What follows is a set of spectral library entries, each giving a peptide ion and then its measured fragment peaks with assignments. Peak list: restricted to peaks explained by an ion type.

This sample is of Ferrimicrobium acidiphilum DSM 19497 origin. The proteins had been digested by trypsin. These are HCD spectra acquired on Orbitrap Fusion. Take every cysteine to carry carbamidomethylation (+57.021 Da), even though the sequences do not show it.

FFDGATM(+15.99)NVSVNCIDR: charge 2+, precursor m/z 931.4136
175.119   11 "y1"; 267.150   15 "a2"; 290.148   7 "y2"; 391.161   9 "internal-FDGA"; 677.304   36 "y5"; 776.368   14 "y6"; 863.406   100 "y7"; 962.470   20 "y8"
1076.516   48 "y9"; 1159.551   12 "y10-CH4SO"; 1223.554   18 "y10"; 1260.603   25 "y11-CH4SO"; 1324.597   22 "y11"; 1452.672   12 "y13"
Assignment confidence: 0.99

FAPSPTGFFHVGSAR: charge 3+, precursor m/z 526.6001
157.097   13 "internal-VG"; 167.082   1 "internal-PS-H2O"; 171.113   1 "internal-PT-CO"; 175.119   1 "y1"; 185.092   18 "internal-PS"; 191.118   19 "a2"; 199.108   1 "internal-PT"; 219.113   10 "b2"
256.129   2 "internal-APS"; 313.673   3 "y6++"; 375.203   2 "a4"; 390.210   14 "y4"; 403.197   3 "b4"; 421.548   1 "y12+++"; 453.899   37 "y13+++"; 477.578   2 "y14+++"
530.771   1 "y10-H2O++"; 531.276   1 "internal-FFHV"; 539.776   11 "y10++"; 550.267   2 "internal-PTGFF"; 579.294   5 "y11-H2O++"; 587.282   1 "internal-PSPTGF"; 588.303   100 "y11++"; 608.321   2 "y6-H2O"
622.812   4 "y12-H2O++"; 626.338   10 "y6"; 631.818   30 "y12++"; 671.337   4 "y13-H2O++"; 680.344   25 "y13++"; 687.325   2 "internal-PTGFFH"; 715.861   1 "y14++"; 773.404   10 "y7"
920.471   4 "y8"; 977.494   9 "y9"; 1078.539   6 "y10"; 1175.589   7 "y11"; 1262.633   2 "y12"; 1263.630   2 "y12 13C"
Assignment confidence: 0.99

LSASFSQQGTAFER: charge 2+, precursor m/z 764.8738
254.151   21 "b3-H2O"; 522.268   17 "y4"; 623.320   16 "y5"; 680.338   66 "y6"; 808.397   55 "y7"; 936.451   49 "y8"; 1005.470   19 "y9-H2O"; 1023.486   100 "y9"
1170.557   39 "y10"; 1257.592   31 "y11"; 1328.619   16 "y12"
Assignment confidence: 0.99

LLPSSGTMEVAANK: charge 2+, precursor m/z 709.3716
129.101   3 "y1-H2O"; 147.112   2 "y1"; 157.096   6 "internal-PS-CO"; 167.081   2 "internal-PS-H2O"; 185.091   9 "internal-PS"; 199.180   15 "a2"; 227.175   8 "b2"; 254.112   3 "internal-PSS-H2O"
261.155   4 "y2"; 272.123   2 "internal-PSS"; 329.148   1 "internal-PSSG"; 332.192   3 "y3"; 403.230   8 "y4"; 430.192   2 "internal-PSSGT"; 495.239   5 "y10-H2O++"; 502.298   5 "y5"
538.758   1 "y11-H2O++"; 561.232   1 "internal-PSSGTM"; 587.282   15 "y12-H2O++"; 596.288   100 "y12++"; 631.342   5 "y6"; 652.831   2 "y13++"; 762.379   7 "y7"; 863.430   3 "y8"
920.454   13 "y9"; 989.475   2 "y10-H2O"; 1007.484   29 "y10"; 1076.504   3 "y11-H2O"; 1094.517   31 "y11"; 1173.567   3 "y12-H2O"; 1191.571   38 "y12"
Assignment confidence: 0.99

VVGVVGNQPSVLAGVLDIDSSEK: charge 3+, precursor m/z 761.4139
171.150   10 "a2"; 199.144   9 "b2"; 243.109   5 "internal-NQ"; 256.165   10 "b3"; 327.242   8 "a4"; 341.218   7 "internal-VLAG"; 355.233   19 "b4"; 450.220   11 "y4"
454.300   11 "b5"; 565.251   18 "y5"; 678.337   28 "y6"; 736.401   10 "b8-NH3"; 753.426   34 "b8"; 765.413   7 "y15++"; 793.361   83 "y7"; 906.445   100 "y8"
919.501   19 "b10-H2O"; 937.512   18 "b10"; 964.502   7 "y19++"; 1005.516   22 "y9"; 1018.567   11 "b11-H2O"; 1019.570   12 "b11-NH3"; 1036.582   54 "b11"; 1062.536   95 "y10"
1133.575   59 "y11"; 1149.680   10 "b12"; 1246.655   20 "y12"; 1277.717   20 "b14"; 1278.716   22 "b14 13C"
Assignment confidence: 0.99

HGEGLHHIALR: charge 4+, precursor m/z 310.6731
157.133   12 "internal-IA-CO"; 158.093   10 "y1-NH3"; 167.092   8 "a2"; 175.119   48 "y1"; 185.128   9 "internal-IA"; 195.088   33 "b2"; 247.131   14 "internal-HH-CO"; 271.177   12 "y2-NH3"
275.126   17 "internal-HH"; 288.204   56 "y2"; 305.196   27 "y5++"; 306.121   18 "b3-H2O"; 308.172   7 "internal-GLH"; 324.134   13 "b3"; 342.216   8 "y3-NH3"; 359.241   100 "y3"
363.142   9 "b4-H2O"; 373.725   29 "y6++"; 381.153   39 "b4"; 384.682   23 "b7++"; 466.242   16 "a5"; 472.326   41 "y4"; 476.222   7 "b5-H2O"; 494.237   27 "b5"
603.302   32 "a6"; 609.385   46 "y5"; 613.287   23 "b6-H2O"; 631.297   77 "b6"
Assignment confidence: 0.99